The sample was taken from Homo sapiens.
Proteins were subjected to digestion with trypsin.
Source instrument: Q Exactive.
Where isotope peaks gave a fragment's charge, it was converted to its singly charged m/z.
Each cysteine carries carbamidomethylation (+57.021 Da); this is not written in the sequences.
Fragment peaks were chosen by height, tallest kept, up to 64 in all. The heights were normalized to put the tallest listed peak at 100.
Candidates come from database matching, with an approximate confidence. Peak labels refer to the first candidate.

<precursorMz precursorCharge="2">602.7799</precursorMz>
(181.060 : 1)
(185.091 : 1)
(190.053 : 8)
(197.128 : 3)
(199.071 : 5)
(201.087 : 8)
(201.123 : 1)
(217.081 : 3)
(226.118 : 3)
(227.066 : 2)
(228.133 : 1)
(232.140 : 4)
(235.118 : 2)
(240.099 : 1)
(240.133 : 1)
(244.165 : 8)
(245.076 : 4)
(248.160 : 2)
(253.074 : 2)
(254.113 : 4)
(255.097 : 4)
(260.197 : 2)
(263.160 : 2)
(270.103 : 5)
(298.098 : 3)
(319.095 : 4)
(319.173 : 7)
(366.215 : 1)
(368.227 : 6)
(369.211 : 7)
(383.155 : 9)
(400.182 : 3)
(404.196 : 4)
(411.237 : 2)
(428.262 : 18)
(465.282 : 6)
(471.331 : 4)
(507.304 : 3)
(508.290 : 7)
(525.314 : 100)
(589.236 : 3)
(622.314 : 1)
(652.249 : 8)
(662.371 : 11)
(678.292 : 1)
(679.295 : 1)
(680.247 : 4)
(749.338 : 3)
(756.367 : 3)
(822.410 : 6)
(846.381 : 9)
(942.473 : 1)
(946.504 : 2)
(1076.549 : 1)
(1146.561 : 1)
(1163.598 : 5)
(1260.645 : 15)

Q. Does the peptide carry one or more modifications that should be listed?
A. Yes. To be listed: cyclisation to pyroglutamate on the N-terminus.

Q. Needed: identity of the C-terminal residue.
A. R (arginine).

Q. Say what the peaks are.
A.
232.14 y2 +GR
428.26 y4 +PV
525.31 y5 +P
263.16 y5++
662.37 y6 +H
822.41 y7 +C
254.11 b3 +(pyro)-QAA
383.16 b4 +E
680.25 b6 +CH
411.24 y4-NH3
508.29 y5-NH3
226.12 a3
652.25 a6
197.13 internal PV
201.09 internal AE
235.12 internal HP
270.10 internal CH-CO
298.10 internal CH

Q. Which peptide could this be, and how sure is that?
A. (pyro)-QAAECHPPVGR, very high, 99%

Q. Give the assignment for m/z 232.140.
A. The ion at m/z 232.140 is y2, corresponding to the last 2 residues (GR), charge 1+.

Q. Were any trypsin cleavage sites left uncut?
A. None.

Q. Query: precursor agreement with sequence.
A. Compared with the calculated m/z (602.7800), the error amounts to -0.2 ppm.

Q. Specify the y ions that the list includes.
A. y2, y4, y5, y6 and y7.